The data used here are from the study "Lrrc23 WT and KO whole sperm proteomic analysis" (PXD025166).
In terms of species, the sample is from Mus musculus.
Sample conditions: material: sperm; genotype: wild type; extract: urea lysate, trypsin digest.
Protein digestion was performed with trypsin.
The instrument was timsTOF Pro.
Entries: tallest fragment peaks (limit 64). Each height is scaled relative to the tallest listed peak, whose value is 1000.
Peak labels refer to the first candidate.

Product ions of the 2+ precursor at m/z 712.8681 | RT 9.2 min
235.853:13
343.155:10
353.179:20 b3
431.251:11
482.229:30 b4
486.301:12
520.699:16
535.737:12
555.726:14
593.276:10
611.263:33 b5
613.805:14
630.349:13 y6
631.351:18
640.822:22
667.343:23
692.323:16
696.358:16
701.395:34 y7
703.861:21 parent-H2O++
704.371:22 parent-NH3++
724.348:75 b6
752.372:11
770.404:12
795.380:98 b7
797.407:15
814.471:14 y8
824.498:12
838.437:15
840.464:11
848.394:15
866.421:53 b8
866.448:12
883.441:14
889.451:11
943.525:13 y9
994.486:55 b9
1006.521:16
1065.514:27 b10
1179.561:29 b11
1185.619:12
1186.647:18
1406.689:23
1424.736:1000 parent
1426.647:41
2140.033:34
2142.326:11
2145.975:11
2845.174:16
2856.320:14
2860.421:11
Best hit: QE(-h2o)LEELAAQANVK
Est. probability: 0.55
Other contenders: QELE(-h2o)ELAAQANVK, probability 0.30
Source protein: Adenylate kinase 9 (Ak9, G3UYQ4)
Protein positions: 1038-1050